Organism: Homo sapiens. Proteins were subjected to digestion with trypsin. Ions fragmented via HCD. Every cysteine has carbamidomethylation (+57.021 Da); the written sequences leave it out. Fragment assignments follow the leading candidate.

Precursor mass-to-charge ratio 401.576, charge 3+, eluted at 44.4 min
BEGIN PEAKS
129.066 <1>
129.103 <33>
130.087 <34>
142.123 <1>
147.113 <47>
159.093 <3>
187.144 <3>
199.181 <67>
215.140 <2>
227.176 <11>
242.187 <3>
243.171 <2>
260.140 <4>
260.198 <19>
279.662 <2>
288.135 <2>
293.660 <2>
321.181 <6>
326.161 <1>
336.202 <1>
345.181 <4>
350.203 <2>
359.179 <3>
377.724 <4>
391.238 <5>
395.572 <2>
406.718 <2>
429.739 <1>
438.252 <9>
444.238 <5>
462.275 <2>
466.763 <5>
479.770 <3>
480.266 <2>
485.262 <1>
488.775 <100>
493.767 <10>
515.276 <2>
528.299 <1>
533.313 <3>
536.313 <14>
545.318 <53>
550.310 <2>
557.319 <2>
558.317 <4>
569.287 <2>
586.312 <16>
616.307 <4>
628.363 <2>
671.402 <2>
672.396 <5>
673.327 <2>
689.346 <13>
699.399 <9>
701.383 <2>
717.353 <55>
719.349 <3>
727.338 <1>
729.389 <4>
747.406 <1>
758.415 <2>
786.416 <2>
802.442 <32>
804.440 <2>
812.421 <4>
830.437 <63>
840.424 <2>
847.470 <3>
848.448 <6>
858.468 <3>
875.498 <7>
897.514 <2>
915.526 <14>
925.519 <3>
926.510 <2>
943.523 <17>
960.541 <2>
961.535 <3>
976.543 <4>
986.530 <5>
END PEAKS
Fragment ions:
- y1, 147.113
- y2, 260.198
- y3, 391.238
- y4, 462.275
- y5, 533.313
- y7, 875.498
- y7(2+), 438.252
- y8, 976.543
- y8(2+), 488.775
- y9(2+), 545.318
- b2, 227.176
- b8, 943.523
- y1-H2O, 129.103
- y1-NH3, 130.087
- y2-H2O, 242.187
- y2-NH3, 243.171
- y7-NH3, 858.468
- y7-NH3(2+), 429.739
- y8-H2O(2+), 479.770
- y8-NH3(2+), 480.266
- y9-H2O(2+), 536.313
- b8-H2O, 925.519
- a2, 199.181
- a8, 915.526
- parent-H2O(3+), 395.572
- internal-LT-CO, 187.144
- internal-LT, 215.140
- internal-TW-CO, 260.140
- internal-TW, 288.135
- internal-TWR, 444.238
- internal-WRAA, 485.262
- internal-TWRA, 515.276
- internal-LTWR, 557.319
- imm. W, 159.093
Likeliest peptide: LLTWRAAMLK 99%
PTMs: none | Elemental formula: C56H95N15O12S | Calculated monoisotopic mass: 1201.7005 Da | Bond coverage: 8 of 9 | Source protein: Short-chain specific acyl-CoA dehydrogenase, mitochondrial (ACADS, P16219) | Residues: 326-335 | Species: Homo sapiens | Order not shown by the fragments: W4-R5